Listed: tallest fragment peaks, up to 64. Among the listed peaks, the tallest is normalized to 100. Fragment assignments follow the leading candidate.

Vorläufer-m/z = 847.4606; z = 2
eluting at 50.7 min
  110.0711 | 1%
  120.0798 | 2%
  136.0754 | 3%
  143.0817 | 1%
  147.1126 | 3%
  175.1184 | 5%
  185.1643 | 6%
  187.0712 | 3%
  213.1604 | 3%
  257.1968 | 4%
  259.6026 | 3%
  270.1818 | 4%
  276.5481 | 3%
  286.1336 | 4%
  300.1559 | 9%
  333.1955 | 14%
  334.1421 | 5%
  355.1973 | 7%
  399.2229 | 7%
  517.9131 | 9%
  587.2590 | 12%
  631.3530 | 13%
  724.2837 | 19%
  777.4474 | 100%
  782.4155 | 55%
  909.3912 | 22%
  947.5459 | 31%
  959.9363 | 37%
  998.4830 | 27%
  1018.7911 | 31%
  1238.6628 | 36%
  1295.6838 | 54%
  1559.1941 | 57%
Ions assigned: [(136.08, "imm Y"), (147.11, "y1"), (185.16, "a2"), (187.07, "internal GE"), (213.16, "b2"), (270.18, "b3"), (300.16, "internal LGE"), (355.20, "internal VAPS"), (399.22, "b4"), (777.45, "y7"), (947.55, "y9"), (1238.66, "y11"), (1295.68, "y12")]
Candidate: VLGEGYQVAPSGLIYK (confidence 0.90)
PTMs: none | Elemental formula: C79H124N18O23 | Monoisotopic mass: 1692.9087 Da | Error: -1.2 ppm | Backbone bonds with an ion: 7 of 15 | Protein match: Uncharacterized protein (CHLRE_13g577850v5, A0A2K3D068) | Residues: 138-153 | Order not shown by the fragments: V1-L2, Y6-Q7, V8-A9, P10-Y15

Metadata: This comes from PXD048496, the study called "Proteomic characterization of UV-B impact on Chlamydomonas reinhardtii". Taxonomy: Chlamydomonas reinhardtii. Conditions of this sample: material: cells, membrane-enriched pellet; treatment: UV-B; time: 16 h; medium: High Salt Medium. Digest: trypsin. MS instrument: Q Exactive HF.